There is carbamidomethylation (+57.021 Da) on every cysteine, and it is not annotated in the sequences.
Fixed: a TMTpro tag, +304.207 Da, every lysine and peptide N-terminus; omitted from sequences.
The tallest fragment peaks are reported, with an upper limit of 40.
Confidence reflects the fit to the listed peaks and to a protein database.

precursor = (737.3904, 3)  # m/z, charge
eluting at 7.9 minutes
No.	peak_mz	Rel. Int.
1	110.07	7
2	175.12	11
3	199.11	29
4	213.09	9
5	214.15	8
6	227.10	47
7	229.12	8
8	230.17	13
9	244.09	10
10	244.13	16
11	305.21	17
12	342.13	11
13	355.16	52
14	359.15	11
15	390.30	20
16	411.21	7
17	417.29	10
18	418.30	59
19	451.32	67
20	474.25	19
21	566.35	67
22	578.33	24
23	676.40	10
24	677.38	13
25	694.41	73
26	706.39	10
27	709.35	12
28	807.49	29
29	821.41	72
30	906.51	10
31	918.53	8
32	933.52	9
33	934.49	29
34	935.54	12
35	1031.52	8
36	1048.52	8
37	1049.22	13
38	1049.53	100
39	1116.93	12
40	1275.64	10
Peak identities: int PE-CO at 199.11, int DP at 213.09, int PE at 227.10, int DI at 229.12, int QD at 244.09, cleaved tag at 305.21, int DPE at 342.13, int PEQ at 355.16, a1 at 390.30, b1 at 418.30, y1 at 451.32, y2 at 566.35, b2 at 578.33, y3-H2O at 676.40, y3-NH3 at 677.38, y3 at 694.41, b3 at 706.39, y4 at 807.49, b4 at 821.41, y5-NH3 at 918.53, b5 at 934.49, y5 at 935.54, b6-H2O at 1031.52, b6 at 1049.53
Top hit: ICQDIDPEQLQDK
Confidence: 0.99
PTMs: only the fixed ones | Formula: C82[13C]14H158N20[15N]4O32S | Precursor mass error: -2.4 ppm | Matched intensity: 82% | Bonds covered: 11 of 12 | Organism: Homo sapiens | Order taken from the database: P7-E8

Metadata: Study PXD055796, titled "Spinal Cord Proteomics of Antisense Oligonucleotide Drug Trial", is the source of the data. The analysed material came from Homo sapiens. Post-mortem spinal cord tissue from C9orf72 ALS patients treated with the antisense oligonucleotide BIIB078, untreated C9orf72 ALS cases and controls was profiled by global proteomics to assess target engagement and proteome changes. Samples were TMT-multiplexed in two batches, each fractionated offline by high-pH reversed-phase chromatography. Recorded for this sample: run type: fraction series; material: spinal cord tissue; extract: high-pH reversed-phase peptide fraction; fraction: 55. Protease for the digest: trypsin. The instrument in this experiment was Orbitrap Astral; ions were fragmented by HCD.